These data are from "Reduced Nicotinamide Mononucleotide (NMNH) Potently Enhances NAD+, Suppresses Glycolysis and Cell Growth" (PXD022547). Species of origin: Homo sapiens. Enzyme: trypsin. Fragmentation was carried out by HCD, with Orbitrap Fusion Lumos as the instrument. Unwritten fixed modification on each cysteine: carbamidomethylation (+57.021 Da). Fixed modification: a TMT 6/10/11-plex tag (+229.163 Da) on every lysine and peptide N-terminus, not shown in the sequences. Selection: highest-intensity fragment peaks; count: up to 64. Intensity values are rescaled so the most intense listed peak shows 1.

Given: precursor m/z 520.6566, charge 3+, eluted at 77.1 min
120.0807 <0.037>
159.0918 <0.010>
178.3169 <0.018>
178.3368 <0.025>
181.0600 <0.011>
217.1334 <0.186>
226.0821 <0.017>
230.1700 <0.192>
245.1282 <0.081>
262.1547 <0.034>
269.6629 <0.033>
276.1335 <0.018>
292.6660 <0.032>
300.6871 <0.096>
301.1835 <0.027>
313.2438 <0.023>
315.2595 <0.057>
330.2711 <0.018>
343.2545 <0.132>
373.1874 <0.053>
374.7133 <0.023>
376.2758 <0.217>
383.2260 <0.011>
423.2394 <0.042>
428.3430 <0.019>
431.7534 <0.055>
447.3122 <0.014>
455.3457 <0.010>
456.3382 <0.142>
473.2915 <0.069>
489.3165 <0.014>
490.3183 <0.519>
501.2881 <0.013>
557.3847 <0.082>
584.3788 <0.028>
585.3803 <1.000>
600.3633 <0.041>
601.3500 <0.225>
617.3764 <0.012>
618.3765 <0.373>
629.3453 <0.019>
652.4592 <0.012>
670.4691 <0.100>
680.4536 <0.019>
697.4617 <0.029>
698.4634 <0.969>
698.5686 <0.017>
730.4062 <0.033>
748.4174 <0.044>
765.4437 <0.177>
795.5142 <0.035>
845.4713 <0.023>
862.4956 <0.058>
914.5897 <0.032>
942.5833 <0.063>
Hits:
1. IIELPFQNK (99%)
Modified residues: only the fixed ones
Calculated monoisotopic mass: 1558.9489 Da
Mass error: -0.6 ppm
Bonds covered: 8 of 8
Taxon: Homo sapiens
Measured neutral mass: 1558.948 Da
Residues the ladder does not order: none
Fragment assignments: 585.3803 = b_3 | 698.4634 = b_4 | 490.3183 = y_2 | 618.3765 = y_3 | 601.3500 = y_3-17 | 376.2758 = y_1 | 230.1700 = whole tag | 217.1334 = PF-28 internal | 765.4437 = y_4 | 456.3382 = b_2 | 343.2545 = b_1 | 670.4691 = a_4 | 557.3847 = a_3 | 245.1282 = PF internal | 473.2915 = y_2-17 | 942.5833 = b_6 | 862.4956 = y_5 | 315.2595 = a_1 | 431.7534 = y_5^2 | 373.1874 = PFQ internal | 748.4174 = y_4-17 | 423.2394 = y_5-17^2 | 600.3633 = y_3-18 | 120.0807 = imm. F | 795.5142 = b_5 | 914.5897 = a_6 | 845.4713 = y_5-17 | 374.7133 = y_4-17^2 | 680.4536 = b_4-18 | 428.3430 = a_2 | 276.1335 = FQ internal | 383.2260 = y_4^2